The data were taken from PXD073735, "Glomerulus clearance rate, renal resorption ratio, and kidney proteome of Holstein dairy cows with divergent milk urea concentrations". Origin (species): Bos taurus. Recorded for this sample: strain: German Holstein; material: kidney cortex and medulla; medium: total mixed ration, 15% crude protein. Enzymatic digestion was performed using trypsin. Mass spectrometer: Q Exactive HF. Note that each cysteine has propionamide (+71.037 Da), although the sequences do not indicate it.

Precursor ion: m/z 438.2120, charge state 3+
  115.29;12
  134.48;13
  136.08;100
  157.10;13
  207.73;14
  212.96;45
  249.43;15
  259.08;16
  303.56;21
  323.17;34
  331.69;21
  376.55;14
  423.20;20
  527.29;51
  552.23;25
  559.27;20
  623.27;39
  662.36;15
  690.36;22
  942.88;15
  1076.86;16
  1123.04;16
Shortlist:
1) LREQYAEM[+15.9949]EK [90%]
Modifications: oxidation on M8
Elemental formula: C55H89N15O20S
Explained intensity: 49%
Bond coverage: 3 of 9
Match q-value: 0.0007
Neutral mass: 1311.614 Da
Ions assigned: imm(Y) (136.08), b4 (527.29), y4 (552.23), y5-CH4SO (559.27), y5 (623.27), a5 (662.36), b5 (690.36)